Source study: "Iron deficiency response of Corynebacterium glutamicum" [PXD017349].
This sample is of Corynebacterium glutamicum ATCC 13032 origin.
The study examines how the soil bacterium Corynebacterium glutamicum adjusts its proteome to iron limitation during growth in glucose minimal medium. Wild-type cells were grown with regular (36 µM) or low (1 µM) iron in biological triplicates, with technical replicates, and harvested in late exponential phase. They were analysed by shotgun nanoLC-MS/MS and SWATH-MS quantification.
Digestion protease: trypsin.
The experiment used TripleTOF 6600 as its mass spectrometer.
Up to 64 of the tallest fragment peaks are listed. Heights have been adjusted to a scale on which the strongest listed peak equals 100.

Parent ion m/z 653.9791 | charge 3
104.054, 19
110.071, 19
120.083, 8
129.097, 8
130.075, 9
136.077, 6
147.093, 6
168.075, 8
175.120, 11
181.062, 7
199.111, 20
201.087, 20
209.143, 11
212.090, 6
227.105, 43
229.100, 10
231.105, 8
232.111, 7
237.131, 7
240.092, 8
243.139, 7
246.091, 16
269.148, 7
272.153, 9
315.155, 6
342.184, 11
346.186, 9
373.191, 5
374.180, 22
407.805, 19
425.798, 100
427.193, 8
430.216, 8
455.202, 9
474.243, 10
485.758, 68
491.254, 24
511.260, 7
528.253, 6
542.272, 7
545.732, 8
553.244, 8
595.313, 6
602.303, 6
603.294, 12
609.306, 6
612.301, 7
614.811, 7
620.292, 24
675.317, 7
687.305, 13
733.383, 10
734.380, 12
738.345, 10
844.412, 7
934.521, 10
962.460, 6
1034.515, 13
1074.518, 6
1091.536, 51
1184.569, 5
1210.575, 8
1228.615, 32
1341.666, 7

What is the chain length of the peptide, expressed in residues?
Number of residues: 17.

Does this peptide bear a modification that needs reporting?
None.

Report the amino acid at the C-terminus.
Arginine (R)

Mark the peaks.
175.120	y1 +R
491.254	y4 +TTN
620.292	y5 +E
733.383	y6 +I
1034.515	y9 +ATE
1091.536	y10 +G
1228.615	y11 +H
614.811	y11^2
1341.666	y12 +I
246.091	b2 +MN
237.131	y4-H2O^2
844.412	y7-H2O
1074.518	y10-NH3
1210.575	y11-H2O
455.202	b8-NH3^2
315.155	a3
104.054	Imm-M
110.071	Imm-H
120.083	Imm-F

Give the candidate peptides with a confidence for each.
* MNPEFIHGATEIETTNR (99%)

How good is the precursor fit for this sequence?
With a calculated m/z of 653.9792, the error comes to -0.1 ppm.

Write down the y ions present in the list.
y1, y4, y5, y6, y9, y10, y11 and y12.

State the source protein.
SGNH hydrolase-type esterase domain-containing protein (Cgl2388, Q8NN25), residues 1 to 17.